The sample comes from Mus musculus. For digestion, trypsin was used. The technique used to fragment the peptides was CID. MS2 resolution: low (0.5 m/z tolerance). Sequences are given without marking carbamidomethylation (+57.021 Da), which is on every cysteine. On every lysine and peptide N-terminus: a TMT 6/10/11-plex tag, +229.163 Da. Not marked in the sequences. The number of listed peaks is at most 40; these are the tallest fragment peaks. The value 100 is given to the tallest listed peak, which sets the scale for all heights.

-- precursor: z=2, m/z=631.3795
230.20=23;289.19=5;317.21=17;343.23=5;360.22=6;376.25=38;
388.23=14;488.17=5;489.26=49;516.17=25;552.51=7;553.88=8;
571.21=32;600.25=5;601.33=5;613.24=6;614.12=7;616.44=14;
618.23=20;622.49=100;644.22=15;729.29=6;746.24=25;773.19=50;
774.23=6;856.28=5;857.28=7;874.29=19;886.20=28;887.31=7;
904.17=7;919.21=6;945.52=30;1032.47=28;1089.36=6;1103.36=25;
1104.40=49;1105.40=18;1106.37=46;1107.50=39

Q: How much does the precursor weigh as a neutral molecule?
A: The calculation (m/z − 1.00728) × 2 returns 1260.744 Da.

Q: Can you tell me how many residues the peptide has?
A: It has 7 residues.

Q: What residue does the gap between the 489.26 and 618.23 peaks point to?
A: The match is glutamate (E): gap 128.97, residue mass 129.04.

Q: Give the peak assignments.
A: 376.25 [y1+ +K]; 489.26 [y2+ +L]; 618.23 [y3+ +E]; 746.24 [y4+ +Q]; 874.29 [y5+ +Q]; 945.52 [y6+ +A]; 317.21 [b1+ +S]; 388.23 [b2+ +A]; 516.17 [b3+ +Q]; 644.22 [b4+ +Q]; 773.19 [b5+ +E]; 886.20 [b6+ +L]; 600.25 [y3-H2O+]; 729.29 [y4-NH3+]; 856.28 [y5-H2O+]; 857.28 [y5-NH3+]; 289.19 [a1+]; 360.22 [a2+]; 488.17 [a3+]; 622.49 [parent-H2O++]; 774.23 [b5+ 13C]; 887.31 [b6+ 13C]

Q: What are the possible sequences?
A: SAQQELK (99%)

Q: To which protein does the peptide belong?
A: Small vasohibin-binding protein (Svbp, Q99LQ4), residues 26 to 32.

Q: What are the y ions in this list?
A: y1, y2, y3, y4, y5 and y6.